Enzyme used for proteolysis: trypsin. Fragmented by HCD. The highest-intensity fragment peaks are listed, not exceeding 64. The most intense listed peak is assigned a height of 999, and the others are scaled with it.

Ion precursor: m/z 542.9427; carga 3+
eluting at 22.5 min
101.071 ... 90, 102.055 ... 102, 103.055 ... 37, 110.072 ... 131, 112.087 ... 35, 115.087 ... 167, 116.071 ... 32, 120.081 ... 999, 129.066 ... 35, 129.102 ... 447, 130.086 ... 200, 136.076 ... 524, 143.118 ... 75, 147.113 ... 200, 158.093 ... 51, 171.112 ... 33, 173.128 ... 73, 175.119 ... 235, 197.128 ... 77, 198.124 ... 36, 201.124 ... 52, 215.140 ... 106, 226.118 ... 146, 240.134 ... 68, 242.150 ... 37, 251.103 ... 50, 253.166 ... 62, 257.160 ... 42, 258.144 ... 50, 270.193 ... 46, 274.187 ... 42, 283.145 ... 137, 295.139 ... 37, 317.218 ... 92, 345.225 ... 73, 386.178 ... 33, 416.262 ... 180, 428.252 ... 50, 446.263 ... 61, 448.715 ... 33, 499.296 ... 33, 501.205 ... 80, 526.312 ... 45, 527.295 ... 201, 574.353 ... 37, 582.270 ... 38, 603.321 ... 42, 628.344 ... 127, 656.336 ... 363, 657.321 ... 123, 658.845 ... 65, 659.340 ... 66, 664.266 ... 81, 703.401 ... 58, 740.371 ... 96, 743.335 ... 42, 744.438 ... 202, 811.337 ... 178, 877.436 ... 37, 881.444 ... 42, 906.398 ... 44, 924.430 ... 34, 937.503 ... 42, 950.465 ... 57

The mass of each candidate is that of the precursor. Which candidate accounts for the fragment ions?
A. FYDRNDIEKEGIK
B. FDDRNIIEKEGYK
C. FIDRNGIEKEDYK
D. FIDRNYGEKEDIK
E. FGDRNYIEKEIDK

FYDRNDIEKEGIK (A). Matched b and y fragment ions: 10 for A, 2 for B, 2 for C, 2 for D and 2 for E.

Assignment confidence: confident, 99%
Matched peaks: 102.055 -> immonium E | 112.087 -> immonium R-NH3 | 120.081 -> immonium F | 129.102 -> y1-H2O | 130.086 -> y1-NH3 | 136.076 -> immonium Y | 147.113 -> y1 | 283.145 -> a2 | 317.218 -> y3 | 386.178 -> int(DRN) | 428.252 -> y4-H2O | 446.263 -> y4 | 501.205 -> int(DRND) | 574.353 -> y5 | 582.270 -> b4 | 658.845 -> y11++ | 703.401 -> y6 | 740.371 -> y12++ | 811.337 -> b6 | 906.398 -> b7-H2O | 924.430 -> b7